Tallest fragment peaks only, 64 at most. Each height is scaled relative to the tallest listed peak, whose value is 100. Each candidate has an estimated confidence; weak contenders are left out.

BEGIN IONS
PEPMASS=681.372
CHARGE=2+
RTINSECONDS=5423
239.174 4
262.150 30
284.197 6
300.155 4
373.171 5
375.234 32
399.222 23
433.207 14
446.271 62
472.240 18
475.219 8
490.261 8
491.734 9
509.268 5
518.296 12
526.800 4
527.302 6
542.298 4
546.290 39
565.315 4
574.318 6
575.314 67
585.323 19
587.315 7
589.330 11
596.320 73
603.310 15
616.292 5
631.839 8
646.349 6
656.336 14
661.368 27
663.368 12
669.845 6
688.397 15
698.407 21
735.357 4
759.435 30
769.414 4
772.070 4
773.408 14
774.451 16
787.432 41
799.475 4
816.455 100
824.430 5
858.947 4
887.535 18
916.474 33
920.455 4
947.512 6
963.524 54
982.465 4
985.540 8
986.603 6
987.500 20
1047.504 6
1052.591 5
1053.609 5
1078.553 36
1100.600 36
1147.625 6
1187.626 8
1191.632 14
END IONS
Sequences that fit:
- VALDFGALEALSR	99%
Modifications: none
Molecular formula: C61H100N16O19
Monoisotopic mass: 1360.7351 Da
Cleavages seen: 12 of 12
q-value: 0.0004
Precursor neutral mass: 1360.729 Da
Identified fragments:
* 816.455 = y8
* 596.320 = y11 2+
* 575.314 = y5
* 446.271 = y4
* 963.524 = y9
* 787.432 = b8
* 546.290 = b5
* 1100.600 = b11
* 1078.553 = y10
* 916.474 = b9
* 375.234 = y3
* 262.150 = y2
* 759.435 = y7
* 399.222 = b4
* 688.397 = y6
* 603.310 = b6
* 1191.632 = y11
* 433.207 = internal LDFG
* 656.336 = b7-H2O
* 518.296 = a5
* 631.839 = y12 2+
* 1187.626 = b12
* 587.315 = y11-H2O 2+
* 284.197 = b3
* 300.155 = internal ALD

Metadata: Proteins were cut into peptides with trypsin. Instrument: LTQ Orbitrap Velos; fragmentation: CID.